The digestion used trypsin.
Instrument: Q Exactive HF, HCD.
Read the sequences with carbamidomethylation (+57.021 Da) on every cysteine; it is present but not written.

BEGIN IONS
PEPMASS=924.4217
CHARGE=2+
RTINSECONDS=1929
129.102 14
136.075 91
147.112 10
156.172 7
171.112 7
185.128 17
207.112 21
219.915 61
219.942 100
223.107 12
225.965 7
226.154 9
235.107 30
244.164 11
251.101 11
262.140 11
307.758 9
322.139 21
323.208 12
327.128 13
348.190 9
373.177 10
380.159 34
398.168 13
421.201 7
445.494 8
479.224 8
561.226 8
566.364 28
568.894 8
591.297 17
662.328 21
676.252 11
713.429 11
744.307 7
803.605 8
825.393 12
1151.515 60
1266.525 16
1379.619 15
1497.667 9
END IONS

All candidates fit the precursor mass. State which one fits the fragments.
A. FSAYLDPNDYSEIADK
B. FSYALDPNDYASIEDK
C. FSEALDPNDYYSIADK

Candidate B.

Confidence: 99%
What each peak is: y1 147.112, y2 262.140, y5 591.297, y6 662.328, y7 825.393, y10 1151.515, y11 1266.525, y12 1379.619, b2 235.107, b3 398.168, y1-H2O 129.102, y3-H2O 373.177, b3-H2O 380.159, a2 207.112, int AL 185.128, int SY-CO 223.107, int SY 251.101, int SYA 322.139, int DPN 327.128, int YAL 348.190, int PNDYA 561.226, imm(Y) 136.075